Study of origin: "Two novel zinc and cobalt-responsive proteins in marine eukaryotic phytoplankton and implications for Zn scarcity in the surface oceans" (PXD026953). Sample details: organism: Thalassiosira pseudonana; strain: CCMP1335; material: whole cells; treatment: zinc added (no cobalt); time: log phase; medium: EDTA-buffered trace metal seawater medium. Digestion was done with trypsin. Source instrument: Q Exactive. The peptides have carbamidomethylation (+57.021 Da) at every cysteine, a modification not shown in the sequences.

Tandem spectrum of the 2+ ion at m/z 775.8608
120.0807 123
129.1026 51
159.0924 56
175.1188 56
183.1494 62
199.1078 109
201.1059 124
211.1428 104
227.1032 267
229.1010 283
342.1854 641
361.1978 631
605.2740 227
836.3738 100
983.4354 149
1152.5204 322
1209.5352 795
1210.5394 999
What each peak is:
m/z 175.1188: y_1 +R
m/z 361.1978: y_2 +W
m/z 836.3738: y_6
m/z 983.4354: y_7 +F
m/z 1209.5352: y_9 +PE
m/z 605.2740: y_9++
m/z 229.1010: b_2 +MP
m/z 342.1854: b_3 +L
m/z 201.1059: a_2
m/z 183.1494: int PL-CO
m/z 199.1078: int PE-CO
m/z 211.1428: int PL
m/z 227.1032: int PE
m/z 120.0807: imm F
m/z 159.0924: imm W
m/z 1210.5394: y_9 isotope
Interpretation: MPLPEFSICDWR
ID confidence: very strong
Calculated monoisotopic mass: 1549.7058 Da; Share of listed intensity explained: 93%; Cleavages seen: 6 of 11; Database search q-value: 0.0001